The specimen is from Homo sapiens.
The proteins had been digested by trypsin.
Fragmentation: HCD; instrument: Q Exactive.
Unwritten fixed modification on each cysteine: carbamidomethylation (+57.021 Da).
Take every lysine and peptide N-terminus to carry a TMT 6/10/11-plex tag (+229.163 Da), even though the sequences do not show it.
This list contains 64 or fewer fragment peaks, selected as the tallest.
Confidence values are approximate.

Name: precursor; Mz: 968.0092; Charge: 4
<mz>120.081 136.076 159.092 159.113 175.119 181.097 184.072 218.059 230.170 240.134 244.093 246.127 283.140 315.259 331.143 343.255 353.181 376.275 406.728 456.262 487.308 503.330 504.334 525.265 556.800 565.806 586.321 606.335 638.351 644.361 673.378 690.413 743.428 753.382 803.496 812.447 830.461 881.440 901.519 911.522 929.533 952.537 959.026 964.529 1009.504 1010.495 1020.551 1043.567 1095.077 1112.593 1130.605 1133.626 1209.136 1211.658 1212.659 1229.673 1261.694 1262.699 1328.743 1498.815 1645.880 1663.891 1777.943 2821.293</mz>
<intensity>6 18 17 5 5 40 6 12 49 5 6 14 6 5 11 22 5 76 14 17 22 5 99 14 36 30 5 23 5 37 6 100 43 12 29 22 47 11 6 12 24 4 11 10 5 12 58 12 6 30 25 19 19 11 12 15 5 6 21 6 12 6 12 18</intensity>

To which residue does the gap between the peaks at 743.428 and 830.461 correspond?
For a gap of 87.033, the match is serine (S), with residue mass 87.032.

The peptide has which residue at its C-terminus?
K, that is, lysine.

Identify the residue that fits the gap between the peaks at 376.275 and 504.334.
Gap of 128.059 observed, consistent with residue mass 128.059 for glutamine (Q).

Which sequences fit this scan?
* IWDVSVNSVVSTFPM[Oxidation]GSTVLDQQLGCLWQK (very strong)

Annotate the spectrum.
376.28 y1 | 504.33 y2 | 690.41 y3 | 803.50 y4 | 1020.55 y6 | 1133.63 y7 | 1261.69 y8 | 343.26 b1 | 644.36 b3 | 743.43 b4 | 830.46 b5 | 929.53 b6 | 1043.57 b7 | 1130.61 b8 | 1229.67 b9 | 1328.74 b10 | 1663.89 b13 | 487.31 y2-NH3 | 812.45 b5-H2O | 911.52 b6-H2O | 1112.59 b8-H2O | 1211.66 b9-H2O | 1498.82 b12-H2O | 1645.88 b13-H2O | 315.26 a1 | 218.06 int. GC | 244.09 int. DQ | 331.14 int. LGC | 120.08 immonium F | 159.09 immonium W | 230.17 cleaved tag | 1212.66 b9-H2O iso1 | 1262.70 y8 iso1

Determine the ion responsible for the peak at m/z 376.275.
That's y1 at m/z 376.275, in other words the last residue (K), charge 1+.